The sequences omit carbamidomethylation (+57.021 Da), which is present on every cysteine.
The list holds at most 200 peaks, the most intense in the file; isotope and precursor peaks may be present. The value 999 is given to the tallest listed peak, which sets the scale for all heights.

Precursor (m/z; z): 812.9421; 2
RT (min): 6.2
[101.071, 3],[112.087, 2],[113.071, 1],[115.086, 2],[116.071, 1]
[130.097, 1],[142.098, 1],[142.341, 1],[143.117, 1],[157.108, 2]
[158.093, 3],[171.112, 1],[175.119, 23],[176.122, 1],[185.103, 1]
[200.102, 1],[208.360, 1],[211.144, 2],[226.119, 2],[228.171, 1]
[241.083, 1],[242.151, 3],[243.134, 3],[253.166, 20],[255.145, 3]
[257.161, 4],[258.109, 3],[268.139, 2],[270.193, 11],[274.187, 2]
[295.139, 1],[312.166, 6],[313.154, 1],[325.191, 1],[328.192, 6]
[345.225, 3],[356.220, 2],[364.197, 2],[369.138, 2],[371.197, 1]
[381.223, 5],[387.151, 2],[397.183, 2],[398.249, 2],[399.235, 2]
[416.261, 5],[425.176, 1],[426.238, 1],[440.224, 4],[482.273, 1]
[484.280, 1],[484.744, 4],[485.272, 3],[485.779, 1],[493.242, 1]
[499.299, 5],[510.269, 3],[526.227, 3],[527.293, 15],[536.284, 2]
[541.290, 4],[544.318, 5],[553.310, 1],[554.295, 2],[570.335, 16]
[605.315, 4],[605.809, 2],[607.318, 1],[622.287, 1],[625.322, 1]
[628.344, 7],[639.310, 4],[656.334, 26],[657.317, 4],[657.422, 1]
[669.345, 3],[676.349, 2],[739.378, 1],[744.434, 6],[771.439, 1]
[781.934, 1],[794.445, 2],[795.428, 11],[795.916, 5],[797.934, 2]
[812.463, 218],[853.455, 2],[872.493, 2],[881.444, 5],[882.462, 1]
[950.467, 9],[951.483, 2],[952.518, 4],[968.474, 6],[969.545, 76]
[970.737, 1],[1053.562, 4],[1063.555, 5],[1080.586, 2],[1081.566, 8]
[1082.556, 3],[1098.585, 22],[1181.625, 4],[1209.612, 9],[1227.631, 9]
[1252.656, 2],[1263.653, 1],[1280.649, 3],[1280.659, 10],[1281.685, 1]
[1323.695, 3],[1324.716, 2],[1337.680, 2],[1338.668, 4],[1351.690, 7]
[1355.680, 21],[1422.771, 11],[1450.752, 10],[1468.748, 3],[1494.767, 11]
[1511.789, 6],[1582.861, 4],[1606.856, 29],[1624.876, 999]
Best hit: LRQEEPQSLQAAVR
Confidence: highly likely, 90%
Modified residues: none
Molecular formula: C68H117N23O23
Calculated mass: 1623.8693 Da
Mass error: +0.2 ppm
Explained intensity: 79%
Bonds covered: 13 of 13
Measured neutral mass: 1623.870 Da
Residues the ladder does not order: none
Identified fragments:
ion	m/z
y1 +R	175.119
y2 +V	274.187
y3 +A	345.225
y4 +A	416.261
y5 +Q	544.318
y7 +SL	744.434
y8 +Q	872.493
y9 +P	969.545
y9^2	485.272
y10 +E	1098.585
y11 +E	1227.631
y12 +Q	1355.680
y13 +R	1511.789
b2 +LR	270.193
b3 +Q	398.249
b4 +E	527.293
b5 +E	656.334
b7 +PQ	881.444
b8 +S	968.474
b8^2	484.744
b9 +L	1081.566
b9^2	541.290
b10 +Q	1209.612
b10^2	605.315
b11 +A	1280.659
b12 +A	1351.690
b12^2	676.349
b13 +V	1450.752
y1-H2O	157.108
y1-NH3	158.093
y2-NH3	257.161
y4-NH3	399.235
y9-NH3	952.518
y10-H2O	1080.586
y11-NH3^2	605.809
y12-H2O	1337.680
y12-NH3	1338.668
y12-H2O^2	669.345
y13-NH3	1494.767
b2-NH3	253.166
b3-NH3	381.223
b4-NH3	510.269
b5-NH3	639.310
b8-H2O	950.467
b9-H2O	1063.555
a4	499.299
a5	628.344
a7	853.455
a9	1053.562
a10	1181.625
a11	1252.656
a12	1323.695
a13	1422.771
prec	1624.876
immonium Q	101.071
immonium R-NH3	112.087
y1 isotope	176.122

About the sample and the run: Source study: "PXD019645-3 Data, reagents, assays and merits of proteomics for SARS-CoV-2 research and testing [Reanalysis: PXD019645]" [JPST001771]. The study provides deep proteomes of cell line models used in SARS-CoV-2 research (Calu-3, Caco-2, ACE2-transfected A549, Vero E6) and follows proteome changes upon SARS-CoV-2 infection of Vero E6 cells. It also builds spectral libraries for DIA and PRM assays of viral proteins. Sample conditions: material: cells. Protease used: trypsin. Instrument = Orbitrap Fusion Lumos.